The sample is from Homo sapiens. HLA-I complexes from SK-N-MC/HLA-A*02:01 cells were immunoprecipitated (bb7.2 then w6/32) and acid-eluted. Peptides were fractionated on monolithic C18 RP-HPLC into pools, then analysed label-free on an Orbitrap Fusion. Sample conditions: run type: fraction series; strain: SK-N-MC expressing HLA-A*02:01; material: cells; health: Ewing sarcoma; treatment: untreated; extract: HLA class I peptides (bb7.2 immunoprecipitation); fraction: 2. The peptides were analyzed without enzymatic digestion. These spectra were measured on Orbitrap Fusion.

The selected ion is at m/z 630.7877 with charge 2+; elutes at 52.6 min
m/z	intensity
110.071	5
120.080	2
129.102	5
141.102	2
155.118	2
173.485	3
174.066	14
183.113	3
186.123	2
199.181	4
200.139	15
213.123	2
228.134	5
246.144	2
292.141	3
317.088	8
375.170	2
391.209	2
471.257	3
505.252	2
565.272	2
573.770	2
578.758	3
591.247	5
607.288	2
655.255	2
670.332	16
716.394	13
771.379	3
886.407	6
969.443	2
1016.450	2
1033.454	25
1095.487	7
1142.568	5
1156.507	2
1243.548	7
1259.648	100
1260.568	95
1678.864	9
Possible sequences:
- NIM[+15.9949]DTPGHVNF	99%
Mods: oxidation on M3; Elemental formula: C54H81N15O18S; Theoretical neutral mass: 1259.5605 Da; Mass error: +0.3 ppm; Cleavages seen: 6 of 10; Taxon: Homo sapiens; Stretches of unproven order: P6-N10
Annotated peaks:
* 1260.568 = p
* 1033.454 = y9
* 670.332 = y6
* 200.139 = a2
* 1095.487 = b10
* 886.407 = y8
* 228.134 = b2
* 110.071 = Imm-H
* 591.247 = b5
* 771.379 = y7
* 292.141 = internal-PGH
* 120.080 = Imm-F
* 969.443 = y9-CH4SO
* 391.209 = internal-PGHV
* 573.770 = y10^2
* 375.170 = b3
* 505.252 = internal-PGHVN